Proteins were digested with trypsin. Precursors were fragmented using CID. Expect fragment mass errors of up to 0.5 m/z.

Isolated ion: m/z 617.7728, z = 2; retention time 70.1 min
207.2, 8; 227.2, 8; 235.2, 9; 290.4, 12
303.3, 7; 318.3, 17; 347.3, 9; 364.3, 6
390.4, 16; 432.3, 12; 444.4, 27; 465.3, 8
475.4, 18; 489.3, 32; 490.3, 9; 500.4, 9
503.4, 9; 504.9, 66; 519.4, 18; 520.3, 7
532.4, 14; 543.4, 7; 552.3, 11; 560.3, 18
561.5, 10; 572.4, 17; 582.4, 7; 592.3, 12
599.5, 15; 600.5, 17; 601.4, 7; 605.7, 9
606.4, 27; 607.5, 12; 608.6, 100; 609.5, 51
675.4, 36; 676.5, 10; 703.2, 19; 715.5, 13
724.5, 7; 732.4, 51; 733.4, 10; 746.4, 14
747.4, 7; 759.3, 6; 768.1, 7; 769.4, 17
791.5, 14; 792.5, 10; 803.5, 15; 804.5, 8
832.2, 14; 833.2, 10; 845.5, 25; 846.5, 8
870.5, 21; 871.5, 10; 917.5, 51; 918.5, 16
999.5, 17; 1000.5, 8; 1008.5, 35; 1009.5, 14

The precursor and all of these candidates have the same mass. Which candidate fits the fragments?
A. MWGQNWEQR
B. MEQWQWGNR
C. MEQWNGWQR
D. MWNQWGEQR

D; MWNQWGEQR.

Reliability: 99%
Matched peaks:
precursor-H2O^2	608.6
y_7	917.5
y_5	675.4
y_4	489.3
b_4	560.3
b_2	318.3
y_7 iso1	918.5
y_6	803.5
b_5	746.4
y_3 or b_3	432.3
y_5 iso1	676.5
y_4 iso1	490.3
y_6 iso1	804.5
b_5 iso1	747.4
y_2	303.3